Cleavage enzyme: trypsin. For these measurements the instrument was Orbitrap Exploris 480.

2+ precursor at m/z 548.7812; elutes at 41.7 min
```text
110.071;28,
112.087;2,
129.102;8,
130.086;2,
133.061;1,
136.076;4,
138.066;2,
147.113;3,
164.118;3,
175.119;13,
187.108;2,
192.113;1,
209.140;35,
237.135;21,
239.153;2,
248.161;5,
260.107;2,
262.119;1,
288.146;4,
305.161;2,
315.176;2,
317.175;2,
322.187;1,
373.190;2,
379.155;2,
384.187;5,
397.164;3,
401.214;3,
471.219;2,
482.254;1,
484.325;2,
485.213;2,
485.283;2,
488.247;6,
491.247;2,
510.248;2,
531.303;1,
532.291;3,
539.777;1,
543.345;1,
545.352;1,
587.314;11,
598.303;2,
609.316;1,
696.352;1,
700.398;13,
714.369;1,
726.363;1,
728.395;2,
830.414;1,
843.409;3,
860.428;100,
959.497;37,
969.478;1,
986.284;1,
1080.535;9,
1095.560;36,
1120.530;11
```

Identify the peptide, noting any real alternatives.
HVC[Carbamidomethyl]IVSPER
Estimated confidence: high

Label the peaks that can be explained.
860.43 = y7, 959.50 = y8, 209.14 = a2, 110.07 = H immonium, 237.14 = b2, 175.12 = y1, 700.40 = y6, 587.31 = y5, 488.25 = y4, 384.19 = y3-NH3, 401.21 = y3, 843.41 = y7-NH3, 397.16 = b3, 510.25 = b4, 187.11 = internal-VS, 305.16 = b5²⁺, 112.09 = R-NH3 immonium, 471.22 = y4-NH3, 373.19 = internal-VC[Carbamidomethyl]I, 260.11 = internal-VC[Carbamidomethyl], 379.16 = b3-H2O, 482.25 = a4, 609.32 = b5, 539.78 = precursor-H2O²⁺, 696.35 = b6

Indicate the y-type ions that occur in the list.
y1, y3, y4, y5, y6, y7 and y8.

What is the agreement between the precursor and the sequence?
The calculated m/z comes out at 548.7820, for an error of -1.5 ppm.

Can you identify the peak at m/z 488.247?
That peak, m/z 488.247, is y4: the last 4 residues (SPER), charge 1+.